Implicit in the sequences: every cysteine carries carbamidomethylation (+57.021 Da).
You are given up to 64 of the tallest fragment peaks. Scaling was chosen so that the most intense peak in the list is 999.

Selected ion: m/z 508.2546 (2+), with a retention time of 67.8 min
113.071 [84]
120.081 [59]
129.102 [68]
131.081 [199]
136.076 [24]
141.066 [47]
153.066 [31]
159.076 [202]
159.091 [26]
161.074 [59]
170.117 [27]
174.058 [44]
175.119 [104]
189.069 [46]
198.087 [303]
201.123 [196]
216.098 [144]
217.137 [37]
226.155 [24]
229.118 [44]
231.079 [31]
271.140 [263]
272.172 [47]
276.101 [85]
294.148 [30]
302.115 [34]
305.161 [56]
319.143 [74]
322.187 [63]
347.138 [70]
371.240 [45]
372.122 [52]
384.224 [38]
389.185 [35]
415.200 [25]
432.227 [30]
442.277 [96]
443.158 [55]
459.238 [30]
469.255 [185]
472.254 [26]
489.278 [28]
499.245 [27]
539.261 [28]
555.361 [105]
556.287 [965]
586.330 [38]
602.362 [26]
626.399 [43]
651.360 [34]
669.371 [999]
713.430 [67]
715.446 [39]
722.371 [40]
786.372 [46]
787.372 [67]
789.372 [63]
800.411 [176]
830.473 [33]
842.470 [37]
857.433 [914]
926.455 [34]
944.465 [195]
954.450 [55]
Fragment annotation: 175.119 [y1], 322.187 [y2], 469.255 [y3], 556.287 [y4], 669.371 [y5], 800.411 [y6], 857.433 [y7], 944.465 [y8], 159.076 [b2], 216.098 [b3], 347.138 [b4], 305.161 [y2-NH3], 539.261 [y4-NH3], 651.360 [y5-H2O], 926.455 [y8-H2O], 141.066 [b2-H2O], 198.087 [b3-H2O], 131.081 [a2], 319.143 [a4], 499.245 [prec-H2O^2+], 161.074 [int(GM-CO)], 189.069 [int(GM)], 201.123 [int(LS)], 276.101 [int(SGM)], 389.185 [int(SGML)], 120.081 [imm F]
Sequence: ASGMLSFFR 99%
Error: -1.0 ppm; Backbone bonds with an ion: 8 of 8; From protein: 1-phosphatidylinositol 3-phosphate 5-kinase (PIKFYVE, Q9Y2I7); Residues: 1740-1748

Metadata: Biological source: Homo sapiens. The study asks how the lysosomal protein TMEM55B coordinates cellular responses to oxidative stress. GFP-tagged TMEM55B (wild type or the PPXY-motif mutant P66A) was immunoprecipitated from U2OS cells treated with or without sodium arsenite, and the interactors and ubiquitination sites of TMEM55B were identified by mass spectrometry. Recorded for this sample: strain: U2OS; material: cells; genotype: overexpression of TMEM55B-GFP; extract: GFP immunoprecipitation, gel bands. The digestion used trypsin. Fragmentation was carried out by HCD, with Orbitrap Fusion Lumos as the instrument.